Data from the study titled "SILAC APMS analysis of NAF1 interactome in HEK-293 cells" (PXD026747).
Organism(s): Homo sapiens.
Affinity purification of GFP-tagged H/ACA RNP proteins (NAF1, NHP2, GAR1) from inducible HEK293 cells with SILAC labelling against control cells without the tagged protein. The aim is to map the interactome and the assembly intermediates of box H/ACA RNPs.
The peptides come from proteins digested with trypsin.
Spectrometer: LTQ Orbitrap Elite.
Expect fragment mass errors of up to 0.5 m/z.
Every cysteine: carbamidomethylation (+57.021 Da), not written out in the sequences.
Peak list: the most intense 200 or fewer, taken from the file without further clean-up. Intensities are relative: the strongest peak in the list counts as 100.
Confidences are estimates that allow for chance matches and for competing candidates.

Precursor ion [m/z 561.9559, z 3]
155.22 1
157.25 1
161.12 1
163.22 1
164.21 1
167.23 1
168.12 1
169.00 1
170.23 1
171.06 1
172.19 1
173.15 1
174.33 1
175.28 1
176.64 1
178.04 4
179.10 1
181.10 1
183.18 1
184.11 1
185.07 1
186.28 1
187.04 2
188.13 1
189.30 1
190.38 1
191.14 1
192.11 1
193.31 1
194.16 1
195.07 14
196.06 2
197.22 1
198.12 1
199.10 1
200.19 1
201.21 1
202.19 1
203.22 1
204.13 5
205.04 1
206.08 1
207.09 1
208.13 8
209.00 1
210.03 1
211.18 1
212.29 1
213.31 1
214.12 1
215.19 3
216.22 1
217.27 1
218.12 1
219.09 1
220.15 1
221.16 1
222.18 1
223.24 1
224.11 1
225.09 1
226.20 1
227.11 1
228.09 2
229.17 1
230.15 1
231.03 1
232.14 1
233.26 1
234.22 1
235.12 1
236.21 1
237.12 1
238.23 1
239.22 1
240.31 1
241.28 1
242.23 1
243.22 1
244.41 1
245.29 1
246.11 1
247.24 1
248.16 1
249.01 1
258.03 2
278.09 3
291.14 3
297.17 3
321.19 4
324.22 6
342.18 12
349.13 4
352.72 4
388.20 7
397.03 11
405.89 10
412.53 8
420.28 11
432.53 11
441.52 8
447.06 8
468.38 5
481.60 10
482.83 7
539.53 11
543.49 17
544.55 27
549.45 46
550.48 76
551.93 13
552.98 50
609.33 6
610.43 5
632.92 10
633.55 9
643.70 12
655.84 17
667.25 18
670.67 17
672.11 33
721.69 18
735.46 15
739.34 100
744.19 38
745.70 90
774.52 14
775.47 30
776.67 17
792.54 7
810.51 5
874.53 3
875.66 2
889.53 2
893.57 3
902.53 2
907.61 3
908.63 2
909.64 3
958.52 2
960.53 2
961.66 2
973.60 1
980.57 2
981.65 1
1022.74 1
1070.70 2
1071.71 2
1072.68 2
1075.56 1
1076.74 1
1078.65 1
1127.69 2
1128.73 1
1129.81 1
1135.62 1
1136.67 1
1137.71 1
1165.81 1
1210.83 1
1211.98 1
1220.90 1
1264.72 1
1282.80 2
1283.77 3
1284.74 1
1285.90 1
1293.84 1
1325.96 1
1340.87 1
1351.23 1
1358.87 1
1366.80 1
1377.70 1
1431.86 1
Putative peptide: GHFGPINSVAFHPDGK(+4.03) (0.99)
PTMs: a SILAC label on K16
Chemical formula: C77H106[2H]4N22O21
Share of listed intensity explained: 43%
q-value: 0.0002
From protein: Eukaryotic translation initiation factor 3 subunit I (EIF3I, Q13347)
Protein's organism: Homo sapiens
Order not fixed by the main ion series: G1-H2, P5-I6, F11-H12, P13-D14, G15-K16
Labelled peaks: 195.07: b_2, 208.13: y_2, 324.22: b_3-H2O, 342.18: b_3, 352.72: y_6++, 388.20: y_7++, 397.03: y_11+++ or b_8-H2O++, 405.89: b_8++, 420.28: y_4, 481.60: y_9++, 609.33: b_6, 632.92: b_12++, 643.70: y_12++, 672.11: y_13++, 739.34: b_14++, 745.70: y_14++, 775.47: y_7, 776.67: y_7 isotope, 792.54: b_8-H2O, 810.51: b_8, 874.53: y_8, 875.66: y_8 isotope, 909.64: b_9, 961.66: y_9